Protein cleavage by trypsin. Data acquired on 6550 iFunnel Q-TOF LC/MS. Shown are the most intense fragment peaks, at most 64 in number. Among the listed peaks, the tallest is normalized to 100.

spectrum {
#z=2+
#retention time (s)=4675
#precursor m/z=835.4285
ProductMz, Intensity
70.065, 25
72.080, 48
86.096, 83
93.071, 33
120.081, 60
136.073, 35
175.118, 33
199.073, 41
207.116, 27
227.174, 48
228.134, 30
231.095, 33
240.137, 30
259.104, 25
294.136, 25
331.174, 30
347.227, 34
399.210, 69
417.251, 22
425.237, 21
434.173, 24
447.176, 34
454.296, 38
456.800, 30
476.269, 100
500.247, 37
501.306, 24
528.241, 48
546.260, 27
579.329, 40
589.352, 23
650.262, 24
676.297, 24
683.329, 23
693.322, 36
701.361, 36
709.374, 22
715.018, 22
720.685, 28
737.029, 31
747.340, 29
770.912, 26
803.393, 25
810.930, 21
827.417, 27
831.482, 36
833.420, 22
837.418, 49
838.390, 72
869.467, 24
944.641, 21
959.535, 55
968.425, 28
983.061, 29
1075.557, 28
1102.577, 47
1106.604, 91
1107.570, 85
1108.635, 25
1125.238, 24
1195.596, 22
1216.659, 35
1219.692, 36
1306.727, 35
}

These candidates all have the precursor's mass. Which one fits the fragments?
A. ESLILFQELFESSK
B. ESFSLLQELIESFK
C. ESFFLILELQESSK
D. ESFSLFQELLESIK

Candidate D.

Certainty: very high, 99%
What each peak is: y3 at 347.227; y4 at 476.269; y5 at 589.352; y7 at 831.482; y8 at 959.535; y9 at 1106.604; y10 at 1219.692; y11 at 1306.727; y13(2+) at 770.912; b8 at 968.425; b2-H2O at 199.073; b6-H2O at 693.322; immonium L/I at 86.096; immonium F at 120.081